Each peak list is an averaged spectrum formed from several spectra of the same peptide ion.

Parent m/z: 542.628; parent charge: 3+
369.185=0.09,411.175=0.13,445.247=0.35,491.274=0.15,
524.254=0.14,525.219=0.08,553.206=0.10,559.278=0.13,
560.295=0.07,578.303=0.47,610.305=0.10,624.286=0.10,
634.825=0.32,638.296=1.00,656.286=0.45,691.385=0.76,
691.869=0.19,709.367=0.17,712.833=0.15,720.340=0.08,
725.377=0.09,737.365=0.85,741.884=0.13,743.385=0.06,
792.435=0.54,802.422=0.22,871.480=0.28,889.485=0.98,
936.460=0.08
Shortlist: {"LHC[Carbamidomethyl]LNVPTLSSGSIK": 0.99}
Formula: C70H120N20O22S; Cleavages seen: 8 of 14
Peak identities: 369.185 -> b6++, 411.175 -> b3+, 445.247 -> y9++, 491.274 -> y5+, 524.254 -> b4+, 525.219 -> int. HC[Carbamidomethyl]LN, 559.278 -> b10-H2O++, 560.295 -> y6-H2O+, 578.303 -> y6+, 610.305 -> a5+, 638.296 -> b5+, 691.385 -> y7+, 709.367 -> a6+, 720.340 -> b6-NH3+, 737.365 -> b6+, 792.435 -> y8+, 871.480 -> y9-H2O+, 889.485 -> y9+

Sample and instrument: Biological source: Zea mays. Fragmentation: CID.